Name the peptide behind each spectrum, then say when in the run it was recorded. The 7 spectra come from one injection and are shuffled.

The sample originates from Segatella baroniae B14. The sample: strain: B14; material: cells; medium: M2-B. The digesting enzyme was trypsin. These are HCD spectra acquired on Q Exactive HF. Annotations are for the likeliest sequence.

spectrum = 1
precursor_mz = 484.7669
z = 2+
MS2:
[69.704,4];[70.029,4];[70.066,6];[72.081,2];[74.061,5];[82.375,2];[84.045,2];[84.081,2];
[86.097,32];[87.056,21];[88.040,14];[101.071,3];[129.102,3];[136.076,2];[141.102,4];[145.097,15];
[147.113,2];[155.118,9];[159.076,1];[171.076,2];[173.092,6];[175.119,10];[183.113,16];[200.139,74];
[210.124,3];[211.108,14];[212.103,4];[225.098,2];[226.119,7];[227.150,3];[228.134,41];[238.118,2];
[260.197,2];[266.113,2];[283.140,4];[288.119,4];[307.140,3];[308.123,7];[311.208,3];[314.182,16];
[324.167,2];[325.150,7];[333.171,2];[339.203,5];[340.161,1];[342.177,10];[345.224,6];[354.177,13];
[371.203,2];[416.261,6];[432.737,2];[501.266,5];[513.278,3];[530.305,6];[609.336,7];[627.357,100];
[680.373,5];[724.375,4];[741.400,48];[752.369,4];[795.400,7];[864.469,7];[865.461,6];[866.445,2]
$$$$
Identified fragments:
70.066: P immonium
86.097: L/I immonium
87.056: a1
175.119: y1
200.139: a2
210.124: b2-H2O
211.108: b2-NH3
212.103: int. NP
228.134: b2
283.140: int. PNA
314.182: y6++
324.167: b3-H2O
325.150: b3-NH3
340.161: int. PNAG
342.177: b3
345.224: y3
371.203: y7++
416.261: y4
513.278: y5-NH3
530.305: y5
627.357: y6
724.375: y7-NH3
741.400: y7
Best candidate: NLNPNAGLR
Est. probability: 0.99
Further peaks fit a co-eluting peptide: TADAGYLTR (2+), giving b2 173.092, b3 288.119, y5 609.336, y6 680.373, y7 795.400
Retention time: 37.8 min

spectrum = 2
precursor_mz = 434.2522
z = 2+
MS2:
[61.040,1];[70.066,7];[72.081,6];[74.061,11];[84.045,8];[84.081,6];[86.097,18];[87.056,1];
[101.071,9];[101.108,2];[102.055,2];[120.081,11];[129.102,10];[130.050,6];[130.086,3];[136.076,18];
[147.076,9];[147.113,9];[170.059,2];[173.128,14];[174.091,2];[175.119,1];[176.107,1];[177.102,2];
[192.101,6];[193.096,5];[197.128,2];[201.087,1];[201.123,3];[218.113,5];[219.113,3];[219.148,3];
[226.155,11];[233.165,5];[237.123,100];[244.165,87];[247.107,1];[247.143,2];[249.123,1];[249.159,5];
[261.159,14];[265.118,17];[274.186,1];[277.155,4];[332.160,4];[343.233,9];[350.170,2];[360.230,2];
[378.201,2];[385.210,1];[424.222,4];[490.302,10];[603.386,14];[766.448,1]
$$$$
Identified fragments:
70.066: P immonium
72.081: V immonium
74.061: a1
84.081: K-NH3 immonium
86.097: L/I immonium
101.108: K immonium
120.081: F immonium
129.102: y1-H2O
130.086: y1-NH3
136.076: Y immonium
147.113: y1
197.128: int. VP
219.148: int. FV-CO
226.155: y2-H2O
233.165: int. IF-CO
237.123: a2
244.165: y2
247.107: b2-H2O
247.143: int. FV
249.159: int. YI-CO
261.159: int. IF
265.118: b2
277.155: int. YI
343.233: y3
360.230: int. IFV
378.201: b3
424.222: int. YIF
490.302: y4
603.386: y5
766.448: y6
Best candidate: TYIFVPK
Est. probability: 0.99
Retention time: 56.2 min

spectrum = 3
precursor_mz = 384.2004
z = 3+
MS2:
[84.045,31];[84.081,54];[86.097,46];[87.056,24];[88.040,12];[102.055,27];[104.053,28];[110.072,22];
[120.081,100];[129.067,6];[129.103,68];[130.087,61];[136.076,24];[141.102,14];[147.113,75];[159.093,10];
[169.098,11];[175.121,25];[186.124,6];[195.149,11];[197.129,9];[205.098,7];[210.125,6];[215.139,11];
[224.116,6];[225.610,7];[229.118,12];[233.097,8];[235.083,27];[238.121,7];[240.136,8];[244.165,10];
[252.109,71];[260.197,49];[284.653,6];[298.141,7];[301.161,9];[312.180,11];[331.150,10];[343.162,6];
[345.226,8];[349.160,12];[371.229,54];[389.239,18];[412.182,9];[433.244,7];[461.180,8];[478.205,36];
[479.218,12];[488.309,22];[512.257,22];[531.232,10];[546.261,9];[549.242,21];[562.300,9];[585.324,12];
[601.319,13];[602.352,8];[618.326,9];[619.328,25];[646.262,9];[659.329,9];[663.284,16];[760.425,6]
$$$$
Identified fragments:
84.045: E-H2O immonium
84.081: K-NH3 immonium
86.097: L/I immonium
87.056: a1
102.055: E immonium
110.072: H immonium
129.103: y1-H2O
130.087: y1-NH3
147.113: y1
224.116: a2
229.118: int. VE
235.083: b2-NH3
252.109: b2
260.197: y2
298.141: int. PEA
331.150: b3-H2O
343.162: int. NVE
349.160: b3
371.229: y3-H2O
389.239: y3
412.182: int. PEAN
461.180: b4-NH3
478.205: b4
488.309: y4
531.232: b5-H2O
549.242: b5
585.324: y5-NH3
602.352: y5
646.262: b6-NH3
663.284: b6
Best candidate: NHPEANVEIK
Est. probability: 0.99
Retention time: 34.7 min

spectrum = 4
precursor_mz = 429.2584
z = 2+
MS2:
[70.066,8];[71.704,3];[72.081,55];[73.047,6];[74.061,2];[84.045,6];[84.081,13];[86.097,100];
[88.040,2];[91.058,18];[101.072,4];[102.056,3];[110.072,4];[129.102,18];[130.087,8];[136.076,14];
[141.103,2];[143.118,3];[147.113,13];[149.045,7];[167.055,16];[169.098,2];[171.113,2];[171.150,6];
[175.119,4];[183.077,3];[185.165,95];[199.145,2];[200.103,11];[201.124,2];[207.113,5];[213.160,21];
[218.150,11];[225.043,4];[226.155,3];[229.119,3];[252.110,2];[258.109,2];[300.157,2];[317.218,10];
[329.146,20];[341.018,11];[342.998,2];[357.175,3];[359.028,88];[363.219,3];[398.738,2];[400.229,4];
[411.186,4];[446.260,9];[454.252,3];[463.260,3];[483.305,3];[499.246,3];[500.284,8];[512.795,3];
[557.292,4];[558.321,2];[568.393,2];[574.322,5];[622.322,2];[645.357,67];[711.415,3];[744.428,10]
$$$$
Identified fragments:
72.081: V immonium
84.045: E-H2O immonium
84.081: K-NH3 immonium
86.097: L/I immonium
101.072: Q immonium
102.056: E immonium
129.102: y1-H2O
130.087: y1-NH3
143.118: int. VA-CO
147.113: y1
171.113: int. VA
185.165: a2
200.103: int. AQ
201.124: y2-NH3
213.160: b2
218.150: y2
229.119: int. EV
258.109: int. QE
300.157: int. EVA
317.218: y3
329.146: int. AQE
357.175: int. QEV
446.260: y4
557.292: y5-NH3
574.322: y5
645.357: y6
744.428: y7
Best candidate: LVAQEVAK
Est. probability: 0.99
Retention time: 31.9 min

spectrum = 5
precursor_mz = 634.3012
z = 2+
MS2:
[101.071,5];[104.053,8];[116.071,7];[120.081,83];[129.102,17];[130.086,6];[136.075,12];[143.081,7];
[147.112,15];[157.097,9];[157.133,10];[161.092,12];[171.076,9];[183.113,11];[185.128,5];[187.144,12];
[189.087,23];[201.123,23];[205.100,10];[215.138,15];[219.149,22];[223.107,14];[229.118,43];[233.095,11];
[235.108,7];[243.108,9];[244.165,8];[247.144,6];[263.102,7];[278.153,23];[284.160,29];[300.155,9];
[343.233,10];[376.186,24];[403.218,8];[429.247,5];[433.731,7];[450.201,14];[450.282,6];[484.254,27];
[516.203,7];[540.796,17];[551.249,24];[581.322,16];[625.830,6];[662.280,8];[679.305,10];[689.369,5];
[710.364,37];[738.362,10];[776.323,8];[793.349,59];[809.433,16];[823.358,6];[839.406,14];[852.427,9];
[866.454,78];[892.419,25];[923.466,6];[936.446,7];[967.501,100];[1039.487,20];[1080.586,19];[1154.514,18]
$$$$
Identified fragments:
101.071: Q immonium
104.053: M immonium
120.081: F immonium
129.102: y1-H2O
130.086: y1-NH3
147.112: y1
201.123: a2
229.118: b2
278.153: y2
376.186: b3
450.201: y4
551.249: y5
662.280: y6-NH3
679.305: y6
776.323: y7-NH3
793.349: y7
892.419: y8
1039.487: y9
1154.514: y10
Best candidate: IDFVNQTGDMK
Est. probability: 0.99
Further peaks fit a co-eluting peptide: STITGVEMFRK (2+), giving b2 189.087, b4 403.218, y3 450.282, y4 581.322, y5 710.364, y6 809.433, y7 866.454, y8 967.501, y9 1080.586
Retention time: 52.4 min

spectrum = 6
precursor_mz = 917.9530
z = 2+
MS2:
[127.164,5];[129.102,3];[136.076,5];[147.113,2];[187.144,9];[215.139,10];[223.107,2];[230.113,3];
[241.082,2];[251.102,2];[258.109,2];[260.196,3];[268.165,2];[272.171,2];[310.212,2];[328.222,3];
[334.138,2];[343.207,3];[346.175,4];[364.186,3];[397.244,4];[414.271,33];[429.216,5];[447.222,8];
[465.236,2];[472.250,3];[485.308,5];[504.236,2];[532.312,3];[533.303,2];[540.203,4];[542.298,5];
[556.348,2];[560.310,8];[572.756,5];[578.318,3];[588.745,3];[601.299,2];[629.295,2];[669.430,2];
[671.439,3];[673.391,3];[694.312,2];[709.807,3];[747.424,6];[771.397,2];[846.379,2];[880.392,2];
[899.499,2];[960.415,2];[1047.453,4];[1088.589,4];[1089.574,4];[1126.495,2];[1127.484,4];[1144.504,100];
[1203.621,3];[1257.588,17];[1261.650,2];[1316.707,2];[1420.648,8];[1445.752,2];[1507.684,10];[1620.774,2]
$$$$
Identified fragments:
136.076: Y immonium
187.144: a2
215.139: b2
223.107: int. SY-CO
251.102: int. SY
272.171: y2
310.212: b3-H2O
328.222: b3
343.207: y3
346.175: int. LSY-H2O
364.186: int. LSY
397.244: b4-H2O
472.250: y4
560.310: b5-H2O
572.756: y10++
578.318: b5
601.299: y5
629.295: y11++
673.391: b6-H2O
846.379: y7
960.415: y8
1047.453: y9
1126.495: y10-H2O
1127.484: y10-NH3
1144.504: y10
1257.588: y11
1420.648: y12
1507.684: y13
1620.774: y14
Best candidate: TLLSYLPSNNMEEAPR
Est. probability: 0.99
Further peaks fit a co-eluting peptide: QEGNQWGAEHGIEIDGNGISSAEILK (3+), giving y1 147.113, b2 258.109, y2 260.196, y7 747.424, y11 1088.589, y12 1203.621, y13 1316.707, y14 1445.752
Retention time: 68.9 min

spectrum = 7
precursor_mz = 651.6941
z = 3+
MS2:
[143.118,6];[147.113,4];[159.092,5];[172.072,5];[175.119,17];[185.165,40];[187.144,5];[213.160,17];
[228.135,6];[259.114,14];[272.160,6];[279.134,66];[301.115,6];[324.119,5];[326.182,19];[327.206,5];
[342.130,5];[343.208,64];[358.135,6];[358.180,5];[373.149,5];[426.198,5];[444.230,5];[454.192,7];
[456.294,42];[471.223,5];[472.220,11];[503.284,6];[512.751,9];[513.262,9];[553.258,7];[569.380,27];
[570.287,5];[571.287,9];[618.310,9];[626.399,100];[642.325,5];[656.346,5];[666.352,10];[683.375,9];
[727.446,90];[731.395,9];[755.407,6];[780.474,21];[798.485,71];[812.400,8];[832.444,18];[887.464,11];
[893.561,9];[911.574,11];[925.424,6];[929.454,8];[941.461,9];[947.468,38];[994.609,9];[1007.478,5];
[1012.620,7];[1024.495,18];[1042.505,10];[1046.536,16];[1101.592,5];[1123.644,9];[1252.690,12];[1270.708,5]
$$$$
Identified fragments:
172.072: int. NG
175.119: y1
185.165: a2
213.160: b2
228.135: int. IN
272.160: int. TGL
301.115: int. NGE
326.182: y3-NH3
327.206: b3
343.208: y3
358.135: int. NGEG
456.294: y4
513.262: b5
553.258: b6-NH3
569.380: y5
570.287: b6
626.399: y6
666.352: b7-NH3
683.375: b7
727.446: y7
780.474: y8-H2O
798.485: y8
893.561: y9-H2O
911.574: y9
941.461: b9
994.609: y10-H2O
1012.620: y10
1024.495: b10-H2O
1042.505: b10
1123.644: y11-H2O
1252.690: y12-H2O
1270.708: y12
Best candidate: VINGEGIEETLATGLIPAR
Est. probability: 0.99
Retention time: 78.1 min